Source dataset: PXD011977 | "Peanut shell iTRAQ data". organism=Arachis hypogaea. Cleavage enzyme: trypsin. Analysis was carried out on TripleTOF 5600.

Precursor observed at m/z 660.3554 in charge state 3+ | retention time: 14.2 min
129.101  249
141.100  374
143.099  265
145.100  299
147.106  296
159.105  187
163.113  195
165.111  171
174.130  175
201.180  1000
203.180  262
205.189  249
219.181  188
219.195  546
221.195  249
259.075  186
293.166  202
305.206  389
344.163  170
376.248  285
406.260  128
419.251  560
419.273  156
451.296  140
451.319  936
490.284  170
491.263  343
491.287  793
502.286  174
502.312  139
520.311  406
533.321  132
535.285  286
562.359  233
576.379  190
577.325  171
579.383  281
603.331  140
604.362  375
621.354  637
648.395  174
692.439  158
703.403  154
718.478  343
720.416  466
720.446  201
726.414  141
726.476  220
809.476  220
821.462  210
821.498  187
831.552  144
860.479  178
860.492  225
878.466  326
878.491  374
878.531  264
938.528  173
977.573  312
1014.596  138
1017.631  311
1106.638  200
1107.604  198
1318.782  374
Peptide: [+304.2054]-NTTVTGVEM[+15.9949]FQK[+304.2054]
Probability: 99%
Lower-ranked matches: none
Modifications: an iTRAQ 8-plex tag on the N-terminus, oxidation on M9 and an iTRAQ 8-plex tag on K12
Calculated monoisotopic mass: 1978.0655 Da
Precursor error: -10.7 ppm
Share of listed intensity explained: 29%
Bonds covered: 9 of 11
Protein: Elongation factor Tu (Ahy_B03g068713, A0A445AB33)
Residues: 343-354
Species: Arachis hypogaea
Neutral mass: 1978.044 Da
Order not shown by the fragments: E8-F10
Peaks accounted for:
m/z 419.251: b1
m/z 451.319: y1
m/z 502.286: b2-H2O
m/z 520.311: b2
m/z 562.359: y2-NH3
m/z 579.383: y2
m/z 603.331: b3-H2O
m/z 621.354: b3
m/z 703.403: b4-NH3
m/z 720.416: b4
m/z 821.462: b5
m/z 860.479: b6-H2O
m/z 878.491: b6
m/z 938.528: y5-CH4SO
m/z 977.573: b7